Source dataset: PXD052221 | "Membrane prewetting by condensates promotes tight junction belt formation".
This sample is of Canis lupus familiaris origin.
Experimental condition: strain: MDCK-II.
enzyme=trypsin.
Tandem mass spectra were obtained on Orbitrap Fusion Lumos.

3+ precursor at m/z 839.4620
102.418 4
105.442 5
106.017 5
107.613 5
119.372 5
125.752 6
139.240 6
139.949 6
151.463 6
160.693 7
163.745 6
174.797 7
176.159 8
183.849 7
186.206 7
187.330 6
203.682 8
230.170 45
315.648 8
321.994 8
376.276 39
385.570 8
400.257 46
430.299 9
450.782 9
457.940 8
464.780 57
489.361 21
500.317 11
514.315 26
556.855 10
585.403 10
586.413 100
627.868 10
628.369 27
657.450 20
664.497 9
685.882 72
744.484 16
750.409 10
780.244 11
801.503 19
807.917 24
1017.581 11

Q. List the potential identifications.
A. (tmt)-K(tmt)PDEVLDDEDTGSAPLK(tmt)
Match confidence: 0.99
Also possible: none close

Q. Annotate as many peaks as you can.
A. y3 at 586.41 | b8++ at 685.88 | b4++ at 464.78 | b3++ at 400.26 | cleaved tag at 230.17 | y1 at 376.28 | b7++ at 628.37 | b5++ at 514.32 | b10++ at 807.92 | y2 at 489.36 | y4 at 657.45 | y6 at 801.50 | y5 at 744.48 | y8 at 1017.58 | b9++ at 750.41